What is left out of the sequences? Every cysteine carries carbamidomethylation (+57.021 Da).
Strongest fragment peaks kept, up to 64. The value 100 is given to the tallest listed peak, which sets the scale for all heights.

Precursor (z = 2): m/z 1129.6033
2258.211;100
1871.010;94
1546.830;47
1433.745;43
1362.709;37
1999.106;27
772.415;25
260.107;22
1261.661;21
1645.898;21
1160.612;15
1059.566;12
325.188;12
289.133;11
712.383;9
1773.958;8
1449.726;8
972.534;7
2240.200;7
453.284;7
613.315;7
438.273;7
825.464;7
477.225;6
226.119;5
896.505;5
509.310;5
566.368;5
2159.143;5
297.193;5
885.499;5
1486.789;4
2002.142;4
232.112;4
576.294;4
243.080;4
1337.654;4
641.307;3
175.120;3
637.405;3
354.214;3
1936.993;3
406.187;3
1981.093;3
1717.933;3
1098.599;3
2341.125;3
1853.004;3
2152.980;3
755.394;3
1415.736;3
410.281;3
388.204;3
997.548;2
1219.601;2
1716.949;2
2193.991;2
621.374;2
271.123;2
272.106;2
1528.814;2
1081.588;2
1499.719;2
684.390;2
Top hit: VCKPGAVLATTTSSLPVVACAR
Reliability: secure
Mods: only the fixed ones | Elemental formula: C96H168N28O30S2 | Mass error: -0.1 ppm | Matched intensity: 88% | Source protein: 3-hydroxybutyryl-CoA dehydrogenase (mmgB1, A0ABY3YV66) | Organism: Streptomyces rimosus
Marked peaks:
175.120,y1
406.187,y3
477.225,y4
576.294,y5
772.415,y7
885.499,y8
972.534,y9
1059.566,y10
1160.612,y11
1261.661,y12
1362.709,y13
1433.745,y14
1546.830,y15
1645.898,y16
1716.949,y17
1773.958,y18
1871.010,y19
1999.106,y20
2159.143,y21
260.107,b2
388.204,b3
613.315,b6
712.383,b7
825.464,b8
896.505,b9
997.548,b10
1098.599,b11
1486.789,b15
755.394,y7-NH3
1415.736,y14-H2O
1528.814,y15-H2O
1981.093,y20-H2O
232.112,a2
684.390,a7
2258.211,prec
226.119,internal PGA
289.133,internal CK
325.188,internal PGAV
354.214,internal KPGA
438.273,internal PGAVL
509.310,internal PGAVLA

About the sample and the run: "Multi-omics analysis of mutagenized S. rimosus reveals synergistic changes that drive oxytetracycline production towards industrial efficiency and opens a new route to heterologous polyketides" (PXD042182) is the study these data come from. This one is from Streptomyces rimosus subsp. rimosus. Sample conditions: material: cells. Enzymatic digestion was performed using trypsin. Data were collected on Q Exactive HF. Processing: isotope clusters collapsed and converted to charge 1; other peaks left as measured.